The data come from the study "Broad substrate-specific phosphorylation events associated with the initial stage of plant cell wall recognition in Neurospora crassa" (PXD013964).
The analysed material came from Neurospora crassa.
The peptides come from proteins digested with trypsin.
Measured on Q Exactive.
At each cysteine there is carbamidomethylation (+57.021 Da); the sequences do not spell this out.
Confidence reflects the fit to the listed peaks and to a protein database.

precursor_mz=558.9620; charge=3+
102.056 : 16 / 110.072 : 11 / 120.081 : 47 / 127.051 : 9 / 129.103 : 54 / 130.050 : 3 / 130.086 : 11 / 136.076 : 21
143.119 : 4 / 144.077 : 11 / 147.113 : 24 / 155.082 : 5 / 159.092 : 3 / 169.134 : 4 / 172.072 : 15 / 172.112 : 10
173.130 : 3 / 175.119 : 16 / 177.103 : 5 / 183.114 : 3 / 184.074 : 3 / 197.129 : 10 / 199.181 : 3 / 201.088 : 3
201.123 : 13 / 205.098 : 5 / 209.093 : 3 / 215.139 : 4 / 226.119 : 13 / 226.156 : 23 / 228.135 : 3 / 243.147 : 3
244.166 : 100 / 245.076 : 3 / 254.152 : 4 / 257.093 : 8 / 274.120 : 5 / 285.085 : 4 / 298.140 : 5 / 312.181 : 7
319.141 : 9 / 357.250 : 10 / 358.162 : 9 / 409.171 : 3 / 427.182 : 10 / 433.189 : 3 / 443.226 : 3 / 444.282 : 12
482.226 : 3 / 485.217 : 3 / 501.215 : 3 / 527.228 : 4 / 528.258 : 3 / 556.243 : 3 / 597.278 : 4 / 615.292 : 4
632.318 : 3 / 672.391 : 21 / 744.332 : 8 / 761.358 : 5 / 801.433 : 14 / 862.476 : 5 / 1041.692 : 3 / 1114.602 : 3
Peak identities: 147.113 y1 +K, 244.166 y2 +P, 357.250 y3 +L, 444.282 y4 +S, 672.391 y6 +DL, 801.433 y7 +E, 1114.602 y10 +AEL, 172.072 b2 +NG, 319.141 b3 +F, 632.318 b6 +NKA, 761.358 b7 +E, 129.103 y1-H2O, 130.086 y1-NH3, 226.156 y2-H2O, 615.292 b6-NH3, 744.332 b7-NH3, 144.077 a2, 173.130 int LS-CO, 177.103 int GF-CO, 183.114 int LS-H2O, 201.088 int AE, 201.123 int LS, 205.098 int GF, 243.147 int NK, 245.076 int ED, 358.162 int LED, 443.226 int NKAE, 102.056 E immonium, 120.081 F immonium
Proposed peptide: NGFNKAELEDLSLPK
Estimated probability: 99%
Modifications: none; Molecular formula: C74H119N19O25; Calculated monoisotopic mass: 1673.8625 Da; Error: +1.0 ppm; Protein: Carboxypeptidase Y homolog A (cpyA, Q7RXW8); Species: Neurospora crassa; Precursor neutral mass: 1673.864 Da; Order taken from the database: N1-G2, N4-K5, D10-L11